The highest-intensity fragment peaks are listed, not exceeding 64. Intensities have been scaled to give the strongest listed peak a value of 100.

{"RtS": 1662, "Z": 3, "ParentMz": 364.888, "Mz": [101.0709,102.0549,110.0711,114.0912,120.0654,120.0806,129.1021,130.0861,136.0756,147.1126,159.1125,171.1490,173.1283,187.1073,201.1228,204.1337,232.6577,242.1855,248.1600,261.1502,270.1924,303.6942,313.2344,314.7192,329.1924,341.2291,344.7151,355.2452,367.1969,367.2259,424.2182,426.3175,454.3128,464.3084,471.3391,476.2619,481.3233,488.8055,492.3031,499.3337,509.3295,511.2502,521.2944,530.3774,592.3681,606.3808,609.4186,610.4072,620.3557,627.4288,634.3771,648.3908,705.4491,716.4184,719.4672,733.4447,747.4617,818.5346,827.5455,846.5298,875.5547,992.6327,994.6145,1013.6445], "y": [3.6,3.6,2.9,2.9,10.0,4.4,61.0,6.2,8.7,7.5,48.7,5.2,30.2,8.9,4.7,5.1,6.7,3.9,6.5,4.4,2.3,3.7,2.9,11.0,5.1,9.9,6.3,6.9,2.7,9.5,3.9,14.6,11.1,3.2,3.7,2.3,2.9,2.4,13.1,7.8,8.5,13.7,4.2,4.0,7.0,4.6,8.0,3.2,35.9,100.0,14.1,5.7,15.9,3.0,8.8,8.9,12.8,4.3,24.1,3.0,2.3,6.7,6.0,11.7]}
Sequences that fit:
#1 RIALKSGYGK, 90%
Elemental formula: C49H85N15O13; Calculated monoisotopic mass: 1091.6451 Da; Explained intensity: 23%; Bonds covered: 8 of 9; Residues whose order the peaks leave open: R1-I2
Annotated peaks: y1-H2O at 129.1021 | y1-NH3 at 130.0861 | imm Y at 136.0756 | y1 at 147.1126 | y2-NH3 at 187.1073 | y2 at 204.1337 | b2 at 270.1924 | a3 at 313.2344 | b3 at 341.2291 | y3 at 367.1969 | y4 at 424.2182 | a4 at 426.3175 | b4 at 454.3128 | y5 at 511.2502

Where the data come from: Source organism: Homo sapiens. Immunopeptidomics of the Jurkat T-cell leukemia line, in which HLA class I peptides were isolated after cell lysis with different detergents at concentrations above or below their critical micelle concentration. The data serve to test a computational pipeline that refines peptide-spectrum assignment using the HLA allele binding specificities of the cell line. These peptides were analyzed without prior protease digestion. Data acquired on Orbitrap Fusion Lumos.